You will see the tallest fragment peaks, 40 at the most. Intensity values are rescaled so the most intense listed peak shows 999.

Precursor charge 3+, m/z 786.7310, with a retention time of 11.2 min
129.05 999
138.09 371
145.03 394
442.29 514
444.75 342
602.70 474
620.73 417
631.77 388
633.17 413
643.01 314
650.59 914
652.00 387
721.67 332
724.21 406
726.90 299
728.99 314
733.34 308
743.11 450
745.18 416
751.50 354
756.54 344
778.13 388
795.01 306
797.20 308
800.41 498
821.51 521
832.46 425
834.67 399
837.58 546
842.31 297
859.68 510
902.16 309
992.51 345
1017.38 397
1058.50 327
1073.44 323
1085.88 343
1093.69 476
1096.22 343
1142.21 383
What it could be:
  TAQGNASSKPENETTVEKLPEK | uncertain, 60%
Neutral mass: 2357.171 Da
Peak annotations:
129.05 999 y_1-H2O
138.09 371 unknown
145.03 394 a_2
442.29 514 unknown
444.75 342 unknown
602.70 474 unknown
620.73 417 unknown
631.77 388 unknown
633.17 413 unknown
643.01 314 unknown
650.59 914 unknown
652.00 387 unknown
721.67 332 unknown
724.21 406 unknown
726.90 299 unknown
728.99 314 unknown
733.34 308 unknown
743.11 450 unknown
745.18 416 unknown
751.50 354 unknown
756.54 344 unknown
778.13 388 unknown
795.01 306 unknown
797.20 308 unknown
800.41 498 unknown
821.51 521 y_14^2+
832.46 425 unknown
834.67 399 unknown
837.58 546 unknown
842.31 297 y_7
859.68 510 unknown
902.16 309 unknown
992.51 345 unknown
1017.38 397 unknown
1058.50 327 unknown
1073.44 323 unknown
1085.88 343 unknown
1093.69 476 y_20^2+
1096.22 343 unknown
1142.21 383 unknown

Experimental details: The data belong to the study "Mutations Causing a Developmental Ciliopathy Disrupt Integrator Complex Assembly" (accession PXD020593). The study covers Drosophila melanogaster and Homo sapiens. Enzyme used for proteolysis: trypsin. The measurements were made on Orbitrap Fusion. Fragment tolerance: 0.5 m/z.